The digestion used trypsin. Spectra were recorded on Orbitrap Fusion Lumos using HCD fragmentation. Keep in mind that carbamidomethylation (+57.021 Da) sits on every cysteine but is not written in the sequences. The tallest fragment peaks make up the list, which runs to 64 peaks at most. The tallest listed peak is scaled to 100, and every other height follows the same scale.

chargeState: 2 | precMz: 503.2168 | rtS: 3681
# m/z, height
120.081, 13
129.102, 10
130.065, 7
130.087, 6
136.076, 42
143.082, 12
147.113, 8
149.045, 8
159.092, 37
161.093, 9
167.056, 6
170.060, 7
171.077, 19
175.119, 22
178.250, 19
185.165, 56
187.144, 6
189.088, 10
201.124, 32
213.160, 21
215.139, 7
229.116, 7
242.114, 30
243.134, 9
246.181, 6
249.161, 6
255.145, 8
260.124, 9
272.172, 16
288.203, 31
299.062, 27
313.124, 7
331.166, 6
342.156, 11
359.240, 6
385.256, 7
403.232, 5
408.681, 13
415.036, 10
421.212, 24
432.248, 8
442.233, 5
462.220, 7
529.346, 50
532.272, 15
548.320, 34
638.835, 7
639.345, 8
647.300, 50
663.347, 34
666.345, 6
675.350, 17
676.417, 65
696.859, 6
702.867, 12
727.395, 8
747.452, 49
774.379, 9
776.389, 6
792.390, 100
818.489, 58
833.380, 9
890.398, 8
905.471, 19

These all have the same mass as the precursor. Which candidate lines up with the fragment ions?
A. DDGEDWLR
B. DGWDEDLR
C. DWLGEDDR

Selected: B, DGWDEDLR. Totals of matched b and y ions: 3 for A, 7 for B and 2 for C.

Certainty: 0.99
Peak annotations: y1 = 175.119 | y2 = 288.203 | y3 = 403.232 | y4 = 532.272 | y5 = 647.300 | y6 = 833.380 | y7 = 890.398 | y6-NH3^2+ = 408.681 | immonium W = 159.092
Probable second peptide in the scan: VLEDYLPR [z=2] - b2 = 213.160 | y2 = 272.172 | y3 = 385.256 | y4 = 548.320 | y5 = 663.347 | y6 = 792.390 | y7 = 905.471